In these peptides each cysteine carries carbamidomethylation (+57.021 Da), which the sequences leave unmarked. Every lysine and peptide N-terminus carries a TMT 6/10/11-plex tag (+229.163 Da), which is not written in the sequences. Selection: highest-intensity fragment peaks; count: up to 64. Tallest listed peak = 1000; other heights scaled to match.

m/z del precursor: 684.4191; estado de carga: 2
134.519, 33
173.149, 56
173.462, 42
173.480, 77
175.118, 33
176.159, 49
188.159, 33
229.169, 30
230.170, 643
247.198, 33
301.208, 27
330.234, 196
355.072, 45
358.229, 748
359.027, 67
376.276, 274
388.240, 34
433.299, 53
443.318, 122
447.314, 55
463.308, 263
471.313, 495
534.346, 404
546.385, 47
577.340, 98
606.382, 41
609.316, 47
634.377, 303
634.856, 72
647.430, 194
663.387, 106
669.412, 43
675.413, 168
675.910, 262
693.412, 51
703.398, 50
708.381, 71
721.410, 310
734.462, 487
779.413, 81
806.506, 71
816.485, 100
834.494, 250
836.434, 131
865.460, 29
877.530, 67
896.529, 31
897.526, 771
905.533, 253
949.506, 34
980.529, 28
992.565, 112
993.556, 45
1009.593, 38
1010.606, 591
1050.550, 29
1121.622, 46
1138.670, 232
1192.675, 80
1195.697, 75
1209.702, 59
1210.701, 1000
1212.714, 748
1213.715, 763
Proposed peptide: QIYSIASK
Estimated probability: 99%
Close rivals: -
Modified residues: only the fixed ones
Chemical formula: C57[13C]8H108N12[15N]2O17
Mass error: +0.8 ppm
Share of listed intensity explained: 61%
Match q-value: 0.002
Source protein: Eukaryotic translation initiation factor 3 subunit C (CHLRE_04g217550v5, A0A2K3DTD5)
Taxon: Chlamydomonas reinhardtii
Assignments: 230.170 = tag ion; 330.234 = a1; 358.229 = b1; 376.276 = y1; 443.318 = a2; 463.308 = y2; 471.313 = b2; 534.346 = y3; 606.382 = a3; 634.377 = b3; 647.430 = y4; 675.413 = p-H2O++; 675.910 = p-NH3++; 693.412 = a4; 703.398 = b4-H2O; 721.410 = b4; 734.462 = y5; 816.485 = b5-H2O; 834.494 = b5; 877.530 = a6; 897.526 = y6; 905.533 = b6; 992.565 = b7; 1010.606 = y7

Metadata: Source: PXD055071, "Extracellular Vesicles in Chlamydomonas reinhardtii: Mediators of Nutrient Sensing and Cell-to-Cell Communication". Sample organism: Chlamydomonas reinhardtii. Conditions of this sample: material: extracellular vesicles from culture medium. Protease for the digest: trypsin. Which instrument and fragmentation? Orbitrap Fusion and HCD.